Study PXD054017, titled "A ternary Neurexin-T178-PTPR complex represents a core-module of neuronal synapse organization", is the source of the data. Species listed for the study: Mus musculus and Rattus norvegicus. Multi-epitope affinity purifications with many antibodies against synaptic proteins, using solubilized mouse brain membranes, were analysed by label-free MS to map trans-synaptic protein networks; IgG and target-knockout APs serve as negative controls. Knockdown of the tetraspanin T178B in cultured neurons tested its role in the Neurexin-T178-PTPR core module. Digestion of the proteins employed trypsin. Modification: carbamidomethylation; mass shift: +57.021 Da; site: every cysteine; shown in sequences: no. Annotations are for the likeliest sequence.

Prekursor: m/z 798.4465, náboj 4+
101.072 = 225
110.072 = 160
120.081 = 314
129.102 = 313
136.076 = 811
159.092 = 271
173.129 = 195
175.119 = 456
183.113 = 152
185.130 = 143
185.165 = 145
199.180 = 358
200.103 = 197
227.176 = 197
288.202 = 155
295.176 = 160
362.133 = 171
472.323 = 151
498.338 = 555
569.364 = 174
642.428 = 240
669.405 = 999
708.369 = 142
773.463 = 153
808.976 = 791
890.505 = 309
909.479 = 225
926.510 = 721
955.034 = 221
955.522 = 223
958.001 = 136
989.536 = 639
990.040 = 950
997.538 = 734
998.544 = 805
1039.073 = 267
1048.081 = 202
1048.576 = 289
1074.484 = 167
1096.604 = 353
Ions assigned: {"669.405": "y6", "990.040": "b19-NH3^2", "136.076": "Imm-Y", "998.544": "b19^2", "808.976": "b16^2", "997.538": "y9", "926.510": "y8", "989.536": "b19-H2O^2", "498.338": "y4", "175.119": "y1", "199.180": "IL-CO internal", "1096.604": "y10", "890.505": "b17^2", "1048.576": "b20^2+i", "1039.073": "b20-H2O^2", "909.479": "y8-NH3", "101.072": "Imm-Q", "955.034": "b18^2", "1048.081": "b20^2", "227.176": "IL internal", "200.103": "AQ internal", "569.364": "b5", "288.202": "y2", "773.463": "b15^2", "185.130": "LA internal"}
Best candidate: KILVDLANPSGRPALAYESVVAQEGNPILR, strong
PTMs: none
Molecular formula: C142H236N40O43
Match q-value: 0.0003
Neutral mass: 3189.757 Da
Order not fixed by the main ion series: K1-D5, L6-L15, Q23-E24, G25-N26, P27-I28